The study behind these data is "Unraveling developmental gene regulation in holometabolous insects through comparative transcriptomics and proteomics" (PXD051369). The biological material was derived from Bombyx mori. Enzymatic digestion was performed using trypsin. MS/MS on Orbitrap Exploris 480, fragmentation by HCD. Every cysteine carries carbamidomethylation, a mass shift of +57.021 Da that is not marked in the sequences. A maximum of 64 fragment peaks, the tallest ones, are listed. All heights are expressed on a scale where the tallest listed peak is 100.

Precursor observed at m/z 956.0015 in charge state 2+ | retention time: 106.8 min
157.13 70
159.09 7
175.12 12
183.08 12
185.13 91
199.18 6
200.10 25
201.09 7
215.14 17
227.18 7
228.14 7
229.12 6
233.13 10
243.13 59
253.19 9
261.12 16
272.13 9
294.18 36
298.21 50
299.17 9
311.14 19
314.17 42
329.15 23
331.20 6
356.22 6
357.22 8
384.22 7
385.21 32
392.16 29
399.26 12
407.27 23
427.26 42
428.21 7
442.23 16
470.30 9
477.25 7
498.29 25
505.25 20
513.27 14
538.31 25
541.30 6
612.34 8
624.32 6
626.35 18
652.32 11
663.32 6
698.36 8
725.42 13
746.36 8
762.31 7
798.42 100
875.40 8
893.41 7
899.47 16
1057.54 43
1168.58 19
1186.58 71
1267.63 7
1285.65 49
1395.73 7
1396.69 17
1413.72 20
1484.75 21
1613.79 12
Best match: AIIEAQVETGTPYMLFK, near certain
Modified residues: none
Molecular formula: C88H139N19O26S
Calculated mass: 1909.9859 Da
Error: +1.3 ppm
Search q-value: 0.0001
Protein: Ribonucleoside-diphosphate reductase (101741714, A0A8R2ALM6)
Protein positions: 399-415
Order not shown by the fragments: A1-I2, T9-G10, P12-Y13, F16-K17
Assignments:
157.13 70 a2
159.09 7 n/a
175.12 12 n/a
183.08 12 internal-EA-H2O
185.13 91 b2
199.18 6 internal-II-CO
200.10 25 internal-AQ
201.09 7 internal-EA
215.14 17 internal-IE-CO
227.18 7 internal-II
228.14 7 internal-QV
229.12 6 internal-VE
233.13 10 internal-PY-CO
243.13 59 internal-IE
253.19 9 n/a
261.12 16 internal-PY
272.13 9 n/a
294.18 36 y2
298.21 50 b3
299.17 9 internal-AQV
311.14 19 internal-EAQ-H2O
314.17 42 internal-IEA
329.15 23 internal-EAQ
331.20 6 n/a
356.22 6 internal-IIE
357.22 8 n/a
384.22 7 n/a
385.21 32 n/a
392.16 29 internal-PYM
399.26 12 a4
407.27 23 y3
427.26 42 b4
428.21 7 internal-EAQV
442.23 16 internal-IEAQ
470.30 9 a5
477.25 7 n/a
498.29 25 b5
505.25 20 internal-PYML
513.27 14 n/a
538.31 25 y4
541.30 6 n/a
612.34 8 n/a
624.32 6 n/a
626.35 18 b6
652.32 11 internal-PYMLF
663.32 6 n/a
698.36 8 n/a
725.42 13 b7
746.36 8 n/a
762.31 7 n/a
798.42 100 y6
875.40 8 n/a
893.41 7 n/a
899.47 16 y7
1057.54 43 y9
1168.58 19 y10-H2O
1186.58 71 y10
1267.63 7 n/a
1285.65 49 y11
1395.73 7 n/a
1396.69 17 y12-NH3
1413.72 20 y12
1484.75 21 y13
1613.79 12 y14